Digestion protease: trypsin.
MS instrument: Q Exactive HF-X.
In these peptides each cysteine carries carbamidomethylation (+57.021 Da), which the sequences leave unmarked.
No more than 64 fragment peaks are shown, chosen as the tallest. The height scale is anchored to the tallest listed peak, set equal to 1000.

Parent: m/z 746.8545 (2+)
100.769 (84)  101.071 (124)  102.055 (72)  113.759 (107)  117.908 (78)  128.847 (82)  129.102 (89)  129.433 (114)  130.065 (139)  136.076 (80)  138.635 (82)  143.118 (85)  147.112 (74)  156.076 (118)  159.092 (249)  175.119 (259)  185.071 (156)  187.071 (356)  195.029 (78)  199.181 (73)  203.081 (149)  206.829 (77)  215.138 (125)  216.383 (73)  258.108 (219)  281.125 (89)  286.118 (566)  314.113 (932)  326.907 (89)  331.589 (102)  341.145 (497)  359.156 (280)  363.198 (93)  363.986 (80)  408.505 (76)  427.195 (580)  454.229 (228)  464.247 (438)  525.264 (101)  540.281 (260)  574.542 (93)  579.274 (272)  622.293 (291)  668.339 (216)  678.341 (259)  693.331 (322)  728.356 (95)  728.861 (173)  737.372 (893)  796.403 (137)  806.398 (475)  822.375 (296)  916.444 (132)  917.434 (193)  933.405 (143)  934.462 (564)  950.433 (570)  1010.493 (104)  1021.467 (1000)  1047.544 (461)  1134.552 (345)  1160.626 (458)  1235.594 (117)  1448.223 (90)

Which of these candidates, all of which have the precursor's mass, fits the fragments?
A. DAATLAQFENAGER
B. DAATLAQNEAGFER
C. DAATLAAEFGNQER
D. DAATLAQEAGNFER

D fits best. For the b and y ions, the match counts are 9 for A, 9 for B, 8 for C and 11 for D.

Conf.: 99%
What each peak is: 175.119 is y1 | 622.293 is y5 | 693.331 is y6 | 822.375 is y7 | 950.433 is y8 | 1021.467 is y9 | 1134.552 is y10 | 1235.594 is y11 | 187.071 is b2 | 258.108 is b3 | 359.156 is b4 | 933.405 is y8-NH3 | 341.145 is b4-H2O | 454.229 is b5-H2O | 525.264 is b6-H2O | 101.071 is imm(Q) | 102.055 is imm(E)